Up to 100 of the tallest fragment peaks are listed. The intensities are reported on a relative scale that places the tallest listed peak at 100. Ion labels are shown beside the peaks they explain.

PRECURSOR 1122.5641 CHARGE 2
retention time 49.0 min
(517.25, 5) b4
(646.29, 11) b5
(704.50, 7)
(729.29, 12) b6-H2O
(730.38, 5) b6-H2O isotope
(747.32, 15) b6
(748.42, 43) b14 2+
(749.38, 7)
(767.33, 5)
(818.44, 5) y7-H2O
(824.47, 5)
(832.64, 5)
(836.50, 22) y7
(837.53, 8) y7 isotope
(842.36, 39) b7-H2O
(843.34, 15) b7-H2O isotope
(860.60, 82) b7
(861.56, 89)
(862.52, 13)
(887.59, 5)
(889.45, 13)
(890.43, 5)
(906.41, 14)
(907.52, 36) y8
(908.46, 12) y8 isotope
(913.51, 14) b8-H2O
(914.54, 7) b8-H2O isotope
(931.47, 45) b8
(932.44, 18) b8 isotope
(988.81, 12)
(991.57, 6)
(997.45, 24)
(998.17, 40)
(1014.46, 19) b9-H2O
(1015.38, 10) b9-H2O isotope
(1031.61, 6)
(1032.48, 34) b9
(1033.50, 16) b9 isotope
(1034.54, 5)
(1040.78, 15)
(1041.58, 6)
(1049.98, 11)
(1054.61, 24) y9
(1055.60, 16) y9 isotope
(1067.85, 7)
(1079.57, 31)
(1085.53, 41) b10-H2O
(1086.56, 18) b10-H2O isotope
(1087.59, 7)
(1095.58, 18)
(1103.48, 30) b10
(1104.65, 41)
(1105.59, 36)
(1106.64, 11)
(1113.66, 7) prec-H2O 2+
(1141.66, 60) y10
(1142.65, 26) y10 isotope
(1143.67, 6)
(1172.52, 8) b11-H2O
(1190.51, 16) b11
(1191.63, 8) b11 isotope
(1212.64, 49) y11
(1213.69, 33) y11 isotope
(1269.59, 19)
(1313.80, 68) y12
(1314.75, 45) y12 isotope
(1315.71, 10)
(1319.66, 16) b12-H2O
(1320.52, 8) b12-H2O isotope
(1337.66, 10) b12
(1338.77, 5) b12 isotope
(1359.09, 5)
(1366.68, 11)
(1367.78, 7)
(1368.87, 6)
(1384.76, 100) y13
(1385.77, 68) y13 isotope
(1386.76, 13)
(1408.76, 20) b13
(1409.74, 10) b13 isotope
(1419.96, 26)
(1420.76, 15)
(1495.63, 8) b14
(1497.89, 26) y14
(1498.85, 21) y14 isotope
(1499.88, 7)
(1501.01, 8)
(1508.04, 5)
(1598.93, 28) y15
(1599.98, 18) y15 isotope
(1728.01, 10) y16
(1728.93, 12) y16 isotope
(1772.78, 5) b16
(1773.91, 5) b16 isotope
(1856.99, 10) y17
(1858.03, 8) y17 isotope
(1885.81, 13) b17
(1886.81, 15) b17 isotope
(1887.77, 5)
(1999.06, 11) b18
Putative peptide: YSHEETIATASFASNYIIVK (confident, 99%)
Chemical formula: C102H154N24O33; Precursor mass error: +1.2 ppm; Share of listed intensity explained: 70%; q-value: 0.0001; Residues whose order the peaks leave open: Y1-H3, N15-Y16, V19-K20

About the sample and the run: Sample source (organism): Chlamydomonas reinhardtii. The sample: run type: fraction series; material: whole cells; fraction: 50. Digestion was done with trypsin. Acquired with CID fragmentation. Fragment masses are of low resolution, good to about 0.5 m/z.